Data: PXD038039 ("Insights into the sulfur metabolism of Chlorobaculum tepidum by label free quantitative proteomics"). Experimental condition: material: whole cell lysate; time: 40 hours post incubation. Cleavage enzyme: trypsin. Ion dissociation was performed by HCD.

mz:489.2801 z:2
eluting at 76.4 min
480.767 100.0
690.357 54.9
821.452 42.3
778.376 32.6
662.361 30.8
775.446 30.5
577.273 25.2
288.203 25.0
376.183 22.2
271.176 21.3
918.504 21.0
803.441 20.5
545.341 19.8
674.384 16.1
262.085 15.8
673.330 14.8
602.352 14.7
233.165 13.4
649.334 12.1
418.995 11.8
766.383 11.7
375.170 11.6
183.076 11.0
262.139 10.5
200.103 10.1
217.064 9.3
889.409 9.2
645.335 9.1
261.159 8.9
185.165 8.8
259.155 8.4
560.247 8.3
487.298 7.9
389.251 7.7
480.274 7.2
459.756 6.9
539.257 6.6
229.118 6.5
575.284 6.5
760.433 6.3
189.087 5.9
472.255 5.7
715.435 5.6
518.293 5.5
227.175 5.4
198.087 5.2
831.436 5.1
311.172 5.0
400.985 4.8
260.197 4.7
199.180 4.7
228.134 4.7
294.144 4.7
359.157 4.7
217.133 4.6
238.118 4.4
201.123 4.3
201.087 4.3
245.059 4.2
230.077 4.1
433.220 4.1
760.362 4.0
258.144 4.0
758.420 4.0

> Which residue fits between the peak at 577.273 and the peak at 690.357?
A difference of 113.084 is observed; it matches leucine or isoleucine (L/I), residue mass 113.084.

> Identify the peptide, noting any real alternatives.
RFESGIIR
Conf.: secure, 99%
Could also be: none

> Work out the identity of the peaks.
199.180 (int. II-CO), 227.175 (int. II), 258.144 (int. SGI), 271.176 (y2-NH3), 288.203 (y2), 433.220 (b3), 480.274 (parent-H2O^2+), 480.767 (parent-NH3^2+), 545.341 (y5), 560.247 (b5-NH3), 577.273 (b5), 662.361 (a6), 673.330 (b6-NH3), 674.384 (y6), 690.357 (b6), 775.446 (a7), 803.441 (b7), 821.452 (y7)
Likely interfering peptide: M[+15.9949]NLIINDK (2+), giving 262.085 (b2), 262.139 (y2), 375.170 (b3), 376.183 (y3), 602.352 (y5), 715.435 (y6)